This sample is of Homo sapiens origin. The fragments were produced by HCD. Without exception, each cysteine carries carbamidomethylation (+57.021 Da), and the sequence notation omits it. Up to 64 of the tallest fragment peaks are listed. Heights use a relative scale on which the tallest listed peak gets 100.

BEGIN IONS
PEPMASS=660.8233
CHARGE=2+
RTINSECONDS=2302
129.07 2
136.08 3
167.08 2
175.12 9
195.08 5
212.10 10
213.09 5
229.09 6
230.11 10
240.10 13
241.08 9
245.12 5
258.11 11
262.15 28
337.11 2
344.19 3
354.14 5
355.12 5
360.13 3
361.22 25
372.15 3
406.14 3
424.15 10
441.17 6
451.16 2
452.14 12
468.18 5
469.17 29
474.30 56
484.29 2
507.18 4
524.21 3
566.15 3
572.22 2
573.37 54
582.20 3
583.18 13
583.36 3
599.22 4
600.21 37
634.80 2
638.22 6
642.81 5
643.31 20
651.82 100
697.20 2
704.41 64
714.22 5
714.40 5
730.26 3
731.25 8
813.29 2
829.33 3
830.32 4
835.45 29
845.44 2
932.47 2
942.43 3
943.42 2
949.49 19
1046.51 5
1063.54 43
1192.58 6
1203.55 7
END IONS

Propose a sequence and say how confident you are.
QENNMMVLVSR (firm)

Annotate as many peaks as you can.
175.12 y_1, 229.09 internal NN, 230.11 a_2, 240.10 b_2-H2O, 241.08 b_2-NH3, 245.12 y_2-NH3, 258.11 b_2, 262.15 y_2, 344.19 y_3-NH3, 354.14 b_3-H2O, 355.12 b_3-NH3, 360.13 internal NNM, 361.22 y_3, 372.15 b_3, 468.18 b_4-H2O, 469.17 b_4-NH3, 474.30 y_4, 573.37 y_5, 599.22 b_5-H2O, 600.21 b_5-NH3, 651.82 parent-H2O++, 704.41 y_6, 731.25 b_6-NH3, 829.33 b_7-H2O, 830.32 b_7-NH3, 835.45 y_7, 932.47 y_8-NH3, 949.49 y_8, 1046.51 y_9-NH3, 1063.54 y_9, 1192.58 y_10

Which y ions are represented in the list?
y1, y2, y3, y4, y5, y6, y7, y8, y9 and y10.

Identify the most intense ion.
What appears at m/z 651.82 is parent-H2O++, namely the whole peptide after loss of water.